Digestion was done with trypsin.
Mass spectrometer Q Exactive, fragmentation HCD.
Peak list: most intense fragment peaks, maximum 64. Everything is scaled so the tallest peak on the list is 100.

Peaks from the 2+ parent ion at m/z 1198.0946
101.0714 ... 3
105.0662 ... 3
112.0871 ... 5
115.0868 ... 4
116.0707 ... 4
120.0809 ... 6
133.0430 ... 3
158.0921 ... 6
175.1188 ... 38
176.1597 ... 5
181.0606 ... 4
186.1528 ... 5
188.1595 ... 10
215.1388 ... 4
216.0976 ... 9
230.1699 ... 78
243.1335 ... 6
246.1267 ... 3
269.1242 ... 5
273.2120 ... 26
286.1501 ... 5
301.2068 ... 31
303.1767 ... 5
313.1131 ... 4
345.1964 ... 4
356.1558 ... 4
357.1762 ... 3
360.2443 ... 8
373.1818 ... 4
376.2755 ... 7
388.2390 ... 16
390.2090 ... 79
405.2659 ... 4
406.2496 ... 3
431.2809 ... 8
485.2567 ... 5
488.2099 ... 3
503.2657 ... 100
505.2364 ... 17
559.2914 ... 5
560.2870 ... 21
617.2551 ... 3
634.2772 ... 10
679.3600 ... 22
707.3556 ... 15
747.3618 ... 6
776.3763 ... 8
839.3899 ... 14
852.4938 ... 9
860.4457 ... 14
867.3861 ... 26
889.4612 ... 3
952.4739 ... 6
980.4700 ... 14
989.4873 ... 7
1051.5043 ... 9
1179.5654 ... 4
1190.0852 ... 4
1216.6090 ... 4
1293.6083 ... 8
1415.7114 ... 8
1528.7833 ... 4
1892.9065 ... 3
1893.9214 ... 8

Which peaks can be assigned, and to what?
175.1188,y1 +R
303.1767,y2 +Q
390.2090,y3 +S
505.2364,y4 +D
634.2772,y5 +E
747.3618,y6 +I
860.4457,y7 +L
989.4873,y8 +E
1216.6090,y10 +NI
1415.7114,y12 +AQ
1528.7833,y13 +I
1892.9065,y16 +GFC(+57.02)
301.2068,b1 +(+229.16)-A
388.2390,b2 +S
503.2657,b3 +D
560.2870,b4 +G
707.3556,b5 +F
867.3861,b6 +C(+57.02)
980.4700,b7 +I
1051.5043,b8 +A
1179.5654,b9 +Q
1293.6083,b10 +N
158.0921,y1-NH3
286.1501,y2-NH3
373.1818,y3-NH3
488.2099,y4-NH3
617.2551,y5-NH3
485.2567,b3-H2O
273.2120,a1
360.2443,a2
679.3600,a5
839.3899,a6
952.4739,a7
215.1388,int IE-CO
216.0976,int SQ
243.1335,int IE
357.1762,int NIE
101.0714,imm(Q)
112.0871,imm(R-NH3)
120.0809,imm(F)
133.0430,imm(C(cam))
230.1699,tag ion
1893.9214,y16 iso1

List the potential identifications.
(+229.16)-ASDGFC(+57.02)IAQNIELIEDSQR
Estimated confidence: near certain

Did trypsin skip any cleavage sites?
Zero.

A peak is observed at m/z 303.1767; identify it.
That peak, m/z 303.1767, is y2: the last 2 residues (QR), charge 1+.

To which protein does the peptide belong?
Lymphocyte antigen 6C1 (Ly6c1, P0CW02), residues 48 to 66 (shared; other genes: 1).